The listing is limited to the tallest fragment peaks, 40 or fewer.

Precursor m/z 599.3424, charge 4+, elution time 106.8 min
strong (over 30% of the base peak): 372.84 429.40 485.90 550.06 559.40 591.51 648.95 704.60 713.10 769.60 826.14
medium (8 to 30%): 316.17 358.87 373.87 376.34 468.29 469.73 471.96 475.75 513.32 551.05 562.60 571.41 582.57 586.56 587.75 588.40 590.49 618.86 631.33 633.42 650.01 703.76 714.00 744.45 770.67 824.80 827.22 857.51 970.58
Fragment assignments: {"y1": 376.34, "y4": 633.42, "y10^2+": 591.51, "y11^2+": 648.95, "y12^2+": 713.10, "y12^3+": 475.75, "y13^2+": 769.60, "y13^3+": 513.32, "y14^2+": 826.14, "b2": 468.29, "b3": 631.33, "b3^2+": 316.17, "b4": 744.45, "b4^2+": 372.84, "b5": 857.51, "b5^2+": 429.40, "b6": 970.58, "b6^2+": 485.90, "b7^2+": 550.06}
Proposed peptides:
#1 (tmt)-THYILIQDGGALHIGAEK(tmt)	confident, 99%
Mods: a TMT 6/10/11-plex tag on the N-terminus and a TMT 6/10/11-plex tag on K18 | Formula: C103[13C]8H178N26[15N]2O30 | Calculated monoisotopic mass: 2393.3473 Da | Mass error: -2.8 ppm | Bond coverage: 9 of 17 | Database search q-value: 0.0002 | Measured neutral mass: 2393.340 Da | Order not fixed by the main ion series: T1-H2, G9-I14, G15-E17

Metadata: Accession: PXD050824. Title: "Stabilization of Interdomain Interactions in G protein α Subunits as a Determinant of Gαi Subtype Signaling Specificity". The biological source of the sample is Homo sapiens. The sample was digested using trypsin. Peptides were fragmented with CID and the spectra were recorded on Orbitrap Fusion. Low-resolution MS/MS; allow 0.5 m/z on fragment masses.